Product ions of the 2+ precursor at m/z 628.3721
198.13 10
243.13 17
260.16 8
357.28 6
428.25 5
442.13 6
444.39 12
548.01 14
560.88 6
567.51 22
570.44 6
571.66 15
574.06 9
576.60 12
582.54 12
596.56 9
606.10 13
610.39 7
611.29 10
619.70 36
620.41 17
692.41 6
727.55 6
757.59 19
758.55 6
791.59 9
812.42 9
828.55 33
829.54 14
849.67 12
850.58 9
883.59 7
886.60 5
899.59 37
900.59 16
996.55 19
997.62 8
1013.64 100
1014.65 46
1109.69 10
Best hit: [Carbamidomethyl]-GKNAAEAIAILK [more likely than not] / GK[Carbamidomethyl]NAAEAIAILK [less likely]
The doubt is over which residue is modified.
Protein match: Large ribosomal subunit protein uL22 (rplV, A6QJ87)
Protein positions: 26-37
Taxon: Staphylococcus aureus
Observed mass: 1254.730 Da
Assigned peaks (best match):
  1013.64 y10
  1014.65 y10 13C
  899.59 y9
  619.70 prec-H2O^2+
  828.55 y8
  996.55 b10
  757.59 y7
  243.13 b2
  900.59 y9 13C
  571.66 y11^2+
  829.54 y8 13C
  444.39 y4
  1109.69 b11
  611.29 b6-NH3
  812.42 b8
  997.62 b10 13C
  260.16 y2
  883.59 b9
  758.55 y7 13C
  357.28 b3
  428.25 b4

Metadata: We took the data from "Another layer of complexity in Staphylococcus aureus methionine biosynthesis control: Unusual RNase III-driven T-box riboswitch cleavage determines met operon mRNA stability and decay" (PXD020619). Source organism: Staphylococcus aureus subsp. aureus str. Newman. Proteins were proteolysed with trypsin. These are CID spectra. Low-resolution MS/MS; allow 0.5 m/z on fragment masses.